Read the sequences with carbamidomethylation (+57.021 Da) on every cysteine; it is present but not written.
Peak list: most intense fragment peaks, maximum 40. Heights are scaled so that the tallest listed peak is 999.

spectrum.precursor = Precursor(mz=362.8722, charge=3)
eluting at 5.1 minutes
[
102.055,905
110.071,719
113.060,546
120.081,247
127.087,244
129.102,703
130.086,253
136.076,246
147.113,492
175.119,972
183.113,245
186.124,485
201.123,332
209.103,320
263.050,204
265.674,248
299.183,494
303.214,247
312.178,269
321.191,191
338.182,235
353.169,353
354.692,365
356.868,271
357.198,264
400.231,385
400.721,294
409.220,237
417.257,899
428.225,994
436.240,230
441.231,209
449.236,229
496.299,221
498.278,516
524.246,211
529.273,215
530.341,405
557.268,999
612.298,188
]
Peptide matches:
* RAAEELNKR 99%
PTMs: none
Intensity explained: 47%
Order not shown by the fragments: R1-A3
Assignments:
- 175.119: y(1)
- 303.214: y(2)
- 417.257: y(3)
- 530.341: y(4)
- 265.674: y(4)++
- 299.183: b(3)
- 428.225: b(4)
- 557.268: b(5)
- 400.231: y(3)-NH3
- 321.191: y(5)-H2O++
- 529.273: a(5)
- 356.868: parent-H2O+++
- 357.198: parent-NH3+++
- 102.055: E immonium

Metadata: Digestion: trypsin. Instrument: Orbitrap Exploris 480, HCD.